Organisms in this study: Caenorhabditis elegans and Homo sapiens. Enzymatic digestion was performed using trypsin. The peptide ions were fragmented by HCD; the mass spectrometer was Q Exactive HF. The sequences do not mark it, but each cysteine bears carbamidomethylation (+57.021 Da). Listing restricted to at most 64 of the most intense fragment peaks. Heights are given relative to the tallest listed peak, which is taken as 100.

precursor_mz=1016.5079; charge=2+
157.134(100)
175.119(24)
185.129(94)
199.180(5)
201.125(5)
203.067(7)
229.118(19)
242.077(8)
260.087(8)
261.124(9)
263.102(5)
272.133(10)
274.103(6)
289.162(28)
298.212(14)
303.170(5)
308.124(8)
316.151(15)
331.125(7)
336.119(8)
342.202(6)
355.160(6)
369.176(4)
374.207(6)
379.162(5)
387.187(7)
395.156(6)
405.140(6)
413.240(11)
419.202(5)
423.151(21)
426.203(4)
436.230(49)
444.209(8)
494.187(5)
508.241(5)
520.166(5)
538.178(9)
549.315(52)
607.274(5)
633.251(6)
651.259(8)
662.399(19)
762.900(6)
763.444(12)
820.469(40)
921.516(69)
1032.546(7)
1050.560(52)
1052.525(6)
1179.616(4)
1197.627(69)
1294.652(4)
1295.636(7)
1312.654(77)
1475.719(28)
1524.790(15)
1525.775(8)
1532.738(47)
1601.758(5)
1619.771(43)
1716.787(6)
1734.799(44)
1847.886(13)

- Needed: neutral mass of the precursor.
  2031.001 Da = 2 × (m/z − 1.00728).

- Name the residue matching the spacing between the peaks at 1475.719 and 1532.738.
  The gap comes to 57.019. The residue that fits is glycine (G), residue mass 57.021.

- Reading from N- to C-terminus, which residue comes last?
  R, arginine.

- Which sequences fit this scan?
  AILDSGYDFETGTILFNR, probability 99%

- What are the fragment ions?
  y1 175.119
y2 289.162
y3 436.230
y4 549.315
y5 662.399
y6 763.444
y7 820.469
y8 921.516
y9 1050.560
y10 1197.627
y11 1312.654
y12 1475.719
y13 1532.738
y14 1619.771
y15 1734.799
y16 1847.886
b2 185.129
b3 298.212
b4 413.240
y2-NH3 272.133
y3-NH3 419.202
y9-H2O 1032.546
y10-H2O 1179.616
y11-H2O 1294.652
y11-NH3 1295.636
y14-H2O 1601.758
y15-H2O 1716.787
a2 157.134
internal LD-CO 201.125
internal DS 203.067
internal LD 229.118
internal DSG-H2O 242.077
internal DSG 260.087
internal DF 263.102
internal SGY 308.124
internal LDS 316.151
internal GYD 336.119
internal ILD 342.202
internal DSGY 423.151

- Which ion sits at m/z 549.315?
  The annotation at m/z 549.315 is y4, which stands for the last 4 residues (LFNR), charge 1+.

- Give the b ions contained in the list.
  b2, b3 and b4.